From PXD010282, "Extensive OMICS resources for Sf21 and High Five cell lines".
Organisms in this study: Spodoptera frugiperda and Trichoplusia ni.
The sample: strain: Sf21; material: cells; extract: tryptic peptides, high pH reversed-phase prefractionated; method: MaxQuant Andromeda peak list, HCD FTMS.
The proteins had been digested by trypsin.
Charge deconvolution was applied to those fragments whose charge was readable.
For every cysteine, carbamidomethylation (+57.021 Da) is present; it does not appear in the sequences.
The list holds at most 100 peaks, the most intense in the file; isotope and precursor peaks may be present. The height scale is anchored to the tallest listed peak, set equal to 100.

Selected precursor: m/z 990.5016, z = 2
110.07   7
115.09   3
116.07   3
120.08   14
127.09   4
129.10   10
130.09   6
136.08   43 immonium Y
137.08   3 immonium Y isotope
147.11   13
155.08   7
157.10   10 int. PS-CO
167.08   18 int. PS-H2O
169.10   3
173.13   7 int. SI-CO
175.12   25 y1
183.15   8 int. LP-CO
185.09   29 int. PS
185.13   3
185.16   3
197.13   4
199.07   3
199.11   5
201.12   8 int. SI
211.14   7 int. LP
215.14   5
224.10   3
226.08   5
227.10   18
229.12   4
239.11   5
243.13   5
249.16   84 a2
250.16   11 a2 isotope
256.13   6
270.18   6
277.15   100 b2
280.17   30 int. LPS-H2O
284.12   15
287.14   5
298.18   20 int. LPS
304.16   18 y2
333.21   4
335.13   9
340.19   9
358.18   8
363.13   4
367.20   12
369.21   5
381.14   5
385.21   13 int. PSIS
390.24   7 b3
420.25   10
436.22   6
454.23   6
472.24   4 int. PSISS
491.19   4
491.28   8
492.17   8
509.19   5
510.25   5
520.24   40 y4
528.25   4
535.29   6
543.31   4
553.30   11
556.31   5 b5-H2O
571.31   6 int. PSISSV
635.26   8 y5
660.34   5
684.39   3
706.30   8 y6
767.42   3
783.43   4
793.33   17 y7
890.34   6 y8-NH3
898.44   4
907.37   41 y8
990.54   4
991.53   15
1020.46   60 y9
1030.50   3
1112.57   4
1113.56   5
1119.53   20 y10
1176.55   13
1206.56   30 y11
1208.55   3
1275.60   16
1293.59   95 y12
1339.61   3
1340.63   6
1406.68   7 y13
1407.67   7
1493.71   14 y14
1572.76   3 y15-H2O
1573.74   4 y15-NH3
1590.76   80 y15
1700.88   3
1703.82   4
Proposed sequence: YLLPSISSVINSADSEER, 99%
Elemental formula: C85H138N22O32; Precursor mass error: +2.0 ppm; Cleavages seen: 15 of 17; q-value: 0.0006; Neutral mass: 1978.989 Da